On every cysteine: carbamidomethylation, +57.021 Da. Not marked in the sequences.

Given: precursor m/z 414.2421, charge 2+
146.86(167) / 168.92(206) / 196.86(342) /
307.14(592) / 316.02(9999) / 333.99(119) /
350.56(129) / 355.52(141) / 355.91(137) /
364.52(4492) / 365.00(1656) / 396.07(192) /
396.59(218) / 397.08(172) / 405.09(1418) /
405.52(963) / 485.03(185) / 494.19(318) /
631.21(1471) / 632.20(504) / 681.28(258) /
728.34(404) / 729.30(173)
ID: VPHSFIK [95%]
Modifications: none; Molecular formula: C40H62N10O9; Precursor error: -0.6 ppm; Matched intensity: 83%; Bonds covered: 4 of 6; Observed mass: 826.470 Da; Residues the ladder does not order: S4-I6
Peaks accounted for:
mz,ion
316.02,b3-18 or y5(2+)
364.52,y6(2+)
631.21,y5
405.09,p-18(2+)
307.14,y5-18(2+)
632.20,y5 iso1
728.34,y6
196.86,b2
494.19,y4
681.28,b6
168.92,a2
729.30,y6 iso1

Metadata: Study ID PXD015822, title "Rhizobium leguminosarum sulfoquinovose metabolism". The sample material stems from Rhizobium cf. leguminosarum. Whole-cell lysates in SDS buffer, acetone precipitation, urea/thiourea resuspension, TCEP reduction, chloroacetamide alkylation, overnight trypsin digestion, C18 StageTip cleanup; label-free DDA on LTQ Orbitrap Elite. Experimental condition: material: whole cell lysate; treatment: sulfoquinovose. Digestion: trypsin. Instrument: LTQ Orbitrap Elite, CID. MS2 resolution: low (0.5 m/z tolerance).